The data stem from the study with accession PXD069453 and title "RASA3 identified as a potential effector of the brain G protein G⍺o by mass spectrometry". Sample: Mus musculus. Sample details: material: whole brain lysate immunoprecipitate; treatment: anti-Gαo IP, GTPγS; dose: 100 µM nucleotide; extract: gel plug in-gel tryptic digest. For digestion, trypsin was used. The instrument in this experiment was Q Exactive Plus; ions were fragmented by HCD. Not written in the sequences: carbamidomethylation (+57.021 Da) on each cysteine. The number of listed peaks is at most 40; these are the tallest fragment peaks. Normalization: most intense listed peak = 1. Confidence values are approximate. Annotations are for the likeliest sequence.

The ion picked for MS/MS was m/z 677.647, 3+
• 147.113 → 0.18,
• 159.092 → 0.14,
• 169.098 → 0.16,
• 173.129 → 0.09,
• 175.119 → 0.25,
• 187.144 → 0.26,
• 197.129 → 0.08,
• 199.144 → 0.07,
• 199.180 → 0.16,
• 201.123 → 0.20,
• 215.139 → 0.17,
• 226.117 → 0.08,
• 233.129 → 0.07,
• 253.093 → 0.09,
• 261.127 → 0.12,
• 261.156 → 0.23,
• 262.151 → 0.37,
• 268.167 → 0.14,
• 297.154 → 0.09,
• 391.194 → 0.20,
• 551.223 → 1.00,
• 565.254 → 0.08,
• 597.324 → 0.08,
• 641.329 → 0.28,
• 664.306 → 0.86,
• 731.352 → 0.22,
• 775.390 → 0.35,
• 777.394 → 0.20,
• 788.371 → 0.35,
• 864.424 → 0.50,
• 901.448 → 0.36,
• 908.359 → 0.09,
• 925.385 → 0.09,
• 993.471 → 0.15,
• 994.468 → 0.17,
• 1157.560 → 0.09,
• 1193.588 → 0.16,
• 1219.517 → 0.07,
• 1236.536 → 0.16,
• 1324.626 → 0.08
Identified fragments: {"y1 +R": 175.119, "y2 +S": 262.151, "y3 +E": 391.194, "y4 +C": 551.223, "y5 +I": 664.306, "y6 +L": 777.394, "y7 +S": 864.424, "y8 +E": 993.471, "y10 +SL": 1193.588, "y11 +M": 1324.626, "y12^2+ +H": 731.352, "b8": 925.385, "b2-H2O": 253.093, "b8-NH3": 908.359, "b11-H2O": 1236.536, "int. SL-CO": 173.129, "int. SL": 201.123, "y8 M+1": 994.468}
Candidate: [Acetyl]-NNDALHMSLESLICESR
Probability: 0.90
PTMs: acetylation on the N-terminus | Chemical formula: C82H135N25O31S2 | Calculated mass: 2029.9197 Da | Share of listed intensity explained: 57% | Bond coverage: 12 of 16 | Precursor neutral mass: 2029.919 Da | Order taken from the database: N1-L5